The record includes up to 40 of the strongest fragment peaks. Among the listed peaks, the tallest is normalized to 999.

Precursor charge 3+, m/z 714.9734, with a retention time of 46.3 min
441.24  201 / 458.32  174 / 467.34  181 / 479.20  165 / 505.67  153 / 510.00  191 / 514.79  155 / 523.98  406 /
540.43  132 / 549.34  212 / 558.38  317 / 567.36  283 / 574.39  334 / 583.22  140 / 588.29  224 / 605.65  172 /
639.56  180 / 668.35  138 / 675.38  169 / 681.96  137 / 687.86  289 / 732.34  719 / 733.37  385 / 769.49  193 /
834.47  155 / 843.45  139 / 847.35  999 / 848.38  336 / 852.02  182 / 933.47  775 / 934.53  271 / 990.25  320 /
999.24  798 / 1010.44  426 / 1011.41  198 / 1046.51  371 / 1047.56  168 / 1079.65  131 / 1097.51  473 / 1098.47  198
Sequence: SC(cam)EREATVLSYDGSM(ox)FM(ox)K
ID confidence: firm, 99%
Modified residues: carbamidomethylation on C2, oxidation on M15 and oxidation on M17 | Calculated monoisotopic mass: 2141.9068 Da | Error: -3.9 ppm | Share of listed intensity explained: 75% | Cleavages seen: 10 of 17 | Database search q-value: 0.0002 | Neutral mass: 2141.898 Da | Residues the ladder does not order: S1-T7, F16-M17
Identified fragments:
mz,ion
441.24,y3+
467.34,b8++
514.79,b9-H2O++
523.98,b9++
540.43,y9-H2O++
549.34,y9++
558.38,b10-H2O++
567.36,b10++
588.29,y4+
605.65,y10++
675.38,y5+
732.34,y6+
769.49,b14-H2O++
834.47,b7+
847.35,y7+
848.38,y7+ M+1
852.02,b15++
933.47,b8+
934.53,b8+ M+1
999.24,b17++
1010.44,y8+
1011.41,y8+ M+1
1046.51,b9+
1047.56,b9+ M+1
1097.51,y9+
1098.47,y9+ M+1

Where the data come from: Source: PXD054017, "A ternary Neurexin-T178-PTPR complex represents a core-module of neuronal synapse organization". Species in the dataset: Mus musculus and Rattus norvegicus. Conditions of this sample: material: brain membrane fraction; treatment: affinity purification with anti-NRX1-3; method: Orbitrap Elite, CID top10. The peptides come from proteins digested with trypsin. Frag. method: CID. Fragment tolerance: 0.5 m/z.